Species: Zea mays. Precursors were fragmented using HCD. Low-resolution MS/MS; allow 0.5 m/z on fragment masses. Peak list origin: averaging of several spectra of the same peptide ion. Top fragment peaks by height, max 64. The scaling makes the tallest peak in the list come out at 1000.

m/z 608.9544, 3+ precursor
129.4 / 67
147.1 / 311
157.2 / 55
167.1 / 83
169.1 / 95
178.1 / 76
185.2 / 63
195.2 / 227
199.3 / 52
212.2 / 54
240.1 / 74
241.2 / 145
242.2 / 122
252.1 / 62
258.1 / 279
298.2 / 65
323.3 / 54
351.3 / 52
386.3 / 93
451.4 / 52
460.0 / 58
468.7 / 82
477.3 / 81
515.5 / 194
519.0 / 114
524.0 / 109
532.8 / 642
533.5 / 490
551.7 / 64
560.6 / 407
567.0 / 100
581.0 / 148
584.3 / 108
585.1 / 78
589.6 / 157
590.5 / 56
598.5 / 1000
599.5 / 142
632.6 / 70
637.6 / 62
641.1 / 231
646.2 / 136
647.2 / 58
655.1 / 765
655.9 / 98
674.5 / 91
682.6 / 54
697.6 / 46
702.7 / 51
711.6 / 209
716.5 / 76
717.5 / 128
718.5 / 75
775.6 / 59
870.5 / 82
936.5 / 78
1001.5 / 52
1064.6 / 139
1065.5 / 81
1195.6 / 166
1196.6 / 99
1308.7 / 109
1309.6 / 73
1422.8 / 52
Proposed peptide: GHGVWHFDQMLLQEGA
Est. probability: 99%
Elemental formula: C82H117N23O23S | Calculated monoisotopic mass: 1823.8413 Da | Share of listed intensity explained: 58% | Residues whose order the peaks leave open: G1-H2, W5-H6, F7-D8, G15-A16
Peak assignments: y2 (147.1); b2 (195.2); b3 (252.1); b4 (351.3); b6 (674.5); b8 (936.5); b9 (1064.6); b9^2 (532.8); b10 (1195.6); b10^2 (598.5); b11 (1308.7); b11^2 (655.1); b12^2 (711.6); b13^2 (775.6); b14^3 (560.6); y3-H2O (258.1); y4-H2O (386.3); b8-H2O^2 (460.0); b9-H2O^2 (524.0); b11-H2O^2 (646.2); a4 (323.3); b8^2 or b12-H2O^3 (468.7); b9+i (1065.5); b10+i (1196.6); b11+i (1309.6)